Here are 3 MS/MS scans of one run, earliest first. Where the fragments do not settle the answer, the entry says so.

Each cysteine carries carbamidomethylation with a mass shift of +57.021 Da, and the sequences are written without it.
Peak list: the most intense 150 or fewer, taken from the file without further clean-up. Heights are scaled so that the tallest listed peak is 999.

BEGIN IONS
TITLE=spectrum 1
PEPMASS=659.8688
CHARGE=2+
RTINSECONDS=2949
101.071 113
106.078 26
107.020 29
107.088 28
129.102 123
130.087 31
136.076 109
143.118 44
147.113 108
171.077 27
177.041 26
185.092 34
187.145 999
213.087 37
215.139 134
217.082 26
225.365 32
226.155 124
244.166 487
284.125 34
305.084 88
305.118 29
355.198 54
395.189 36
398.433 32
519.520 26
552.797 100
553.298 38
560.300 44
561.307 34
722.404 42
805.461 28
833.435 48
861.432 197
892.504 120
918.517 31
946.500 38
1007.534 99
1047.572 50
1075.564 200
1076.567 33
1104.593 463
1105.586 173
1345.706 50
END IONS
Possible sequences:
1. TLPDAVTIIEPK with a sodium ion in place of a proton (+21.982 Da) (unlocalised) (0.90)
Taxon: Sordaria macrospora
Matched peaks: 129.102 y1-H2O, 130.087 y1-NH3, 147.113 y1, 185.092 int. PD-CO, 187.145 a2, 213.087 int. PD, 215.139 b2, 226.155 y2-H2O, 244.166 y2, 284.125 int. PDA, 395.189 y3, 552.797 y10++, 553.298 y10++ iso1, 722.404 y6, 892.504 y8, 1007.534 y9, 1047.572 a10, 1075.564 b10, 1076.567 b10 iso1, 1104.593 y10

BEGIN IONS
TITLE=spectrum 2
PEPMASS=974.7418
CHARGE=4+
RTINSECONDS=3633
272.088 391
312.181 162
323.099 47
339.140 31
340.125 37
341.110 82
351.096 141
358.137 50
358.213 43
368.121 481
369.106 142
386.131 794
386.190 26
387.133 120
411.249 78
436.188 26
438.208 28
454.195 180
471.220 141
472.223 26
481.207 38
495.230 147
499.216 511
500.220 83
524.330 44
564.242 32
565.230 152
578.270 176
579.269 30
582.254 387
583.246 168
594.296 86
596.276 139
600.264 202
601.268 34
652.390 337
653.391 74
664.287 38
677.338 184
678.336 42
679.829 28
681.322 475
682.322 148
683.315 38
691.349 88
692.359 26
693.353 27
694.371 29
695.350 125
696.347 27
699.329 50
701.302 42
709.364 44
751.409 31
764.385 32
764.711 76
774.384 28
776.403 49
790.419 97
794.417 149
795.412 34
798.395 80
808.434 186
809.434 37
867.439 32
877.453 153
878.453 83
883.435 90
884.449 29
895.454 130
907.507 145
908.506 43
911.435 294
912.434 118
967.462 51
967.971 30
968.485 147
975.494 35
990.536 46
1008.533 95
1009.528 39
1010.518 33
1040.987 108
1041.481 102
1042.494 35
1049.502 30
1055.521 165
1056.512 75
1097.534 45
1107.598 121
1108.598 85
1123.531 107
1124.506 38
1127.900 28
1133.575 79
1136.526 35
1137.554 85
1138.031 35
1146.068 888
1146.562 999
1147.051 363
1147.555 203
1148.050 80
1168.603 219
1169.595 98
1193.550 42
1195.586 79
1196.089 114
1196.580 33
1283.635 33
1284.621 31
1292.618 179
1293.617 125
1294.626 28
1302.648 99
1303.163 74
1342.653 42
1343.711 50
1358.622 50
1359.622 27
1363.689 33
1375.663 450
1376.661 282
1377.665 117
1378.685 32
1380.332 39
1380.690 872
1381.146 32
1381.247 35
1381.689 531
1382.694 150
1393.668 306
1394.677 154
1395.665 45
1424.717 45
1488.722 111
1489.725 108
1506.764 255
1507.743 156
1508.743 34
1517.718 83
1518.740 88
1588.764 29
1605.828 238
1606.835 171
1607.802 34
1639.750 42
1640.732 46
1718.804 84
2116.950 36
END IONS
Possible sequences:
1. (+27.99)-NENITVVGGHSGVTIVPLFSQSNHPDLSSNDQLVHR (0.70)
2. NENIT(+27.99)VVGGHSGVTIVPLFSQSNHPDLSSNDQLVHR (0.05)
Matched peaks for the leading candidate: 272.088 b2, 312.181 y2, 339.140 int. SNH, 358.137 a3, 358.213 int. PLF, 368.121 b3-H2O, 369.106 b3-NH3, 386.131 b3, 387.133 b3 iso1, 411.249 y3, 471.220 a4, 472.223 a4 iso1, 481.207 b4-H2O, 499.216 b4, 500.220 b4 iso1, 524.330 y4, 582.254 b5-H2O, 583.246 b5-NH3, 600.264 b5, 601.268 b5 iso1, 652.390 y5, 653.391 y5 iso1, 681.322 b6-H2O, 682.322 b6-H2O iso1, 699.329 b6, 764.385 y20+++, 794.417 b16-H2O++, 798.395 b7, 878.453 y33++++, 967.462 y17++, 967.971 y17++ iso1, 968.485 y8, 1040.987 y18++, 1041.481 y18++ iso1, 1049.502 b10, 1055.521 y9, 1097.534 y19++, 1136.526 b11, 1137.554 y20-NH3++, 1146.068 y20++, 1146.562 y20++ iso1, 1168.603 y10, 1193.550 b12, 1195.586 y21++, 1196.089 y21++ iso1, 1196.580 y21++ iso2, 1283.635 y11, 1292.618 b13, 1293.617 b13 iso1, 1294.626 b13 iso2, 1302.648 y23++, 1375.663 b14-H2O, 1376.661 b14-H2O iso1, 1377.665 b14-H2O iso2, 1380.690 y12, 1381.689 y12 iso1, 1382.694 y12 iso2, 1393.668 b14, 1394.677 b14 iso1, 1488.722 b15-H2O, 1489.725 b15-H2O iso1, 1506.764 b15, 1517.718 y13, 1588.764 b16-NH3, 1605.828 b16, 1606.835 b16 iso1, 1718.804 y15

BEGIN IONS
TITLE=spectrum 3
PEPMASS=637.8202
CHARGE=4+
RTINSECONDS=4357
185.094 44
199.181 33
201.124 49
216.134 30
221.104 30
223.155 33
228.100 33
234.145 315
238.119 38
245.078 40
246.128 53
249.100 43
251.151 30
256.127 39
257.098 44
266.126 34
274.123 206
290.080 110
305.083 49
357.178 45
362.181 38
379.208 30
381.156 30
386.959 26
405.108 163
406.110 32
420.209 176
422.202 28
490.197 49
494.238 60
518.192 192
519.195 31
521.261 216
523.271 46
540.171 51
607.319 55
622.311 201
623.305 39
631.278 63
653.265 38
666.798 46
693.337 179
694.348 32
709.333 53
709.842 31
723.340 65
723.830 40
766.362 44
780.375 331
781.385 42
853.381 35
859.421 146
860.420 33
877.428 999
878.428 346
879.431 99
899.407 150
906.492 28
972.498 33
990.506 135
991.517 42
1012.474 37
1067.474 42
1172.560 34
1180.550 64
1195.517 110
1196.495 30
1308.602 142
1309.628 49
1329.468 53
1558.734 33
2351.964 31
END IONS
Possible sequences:
1. ICEDILSVLDQHLIPSATTGESK with a sodium ion in place of a proton (+21.982 Da) (unlocalised) (0.90)
Taxon: Sordaria macrospora
Matched peaks: 185.094 int. PS, 201.124 int. LS, 216.134 y2-H2O, 223.155 int. HL-CO, 234.145 y2, 238.119 int. PSA-H2O, 246.128 a2, 251.151 int. HL, 256.127 int. PSA, 266.126 int. QH, 274.123 b2, 357.178 int. LDQ, 379.208 int. QHL, 420.209 y4, 494.238 int. LDQH, 521.261 y5, 540.171 b4, 622.311 y6, 653.265 b5, 693.337 y7, 723.340 b12++, 780.375 y8, 781.385 y8 iso1, 853.381 b7, 859.421 y9-H2O, 860.420 y9-H2O iso1, 877.428 y9, 878.428 y9 iso1, 879.431 y9 iso2, 972.498 y10-H2O, 990.506 y10, 991.517 y10 iso1, 1180.550 b10, 1308.602 b11, 1558.734 b13

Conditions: This one is from Sordaria macrospora. Recorded for this sample: genotype: wild type; medium: SWG medium. The protease used was trypsin. Which instrument and fragmentation? Q Exactive HF and HCD.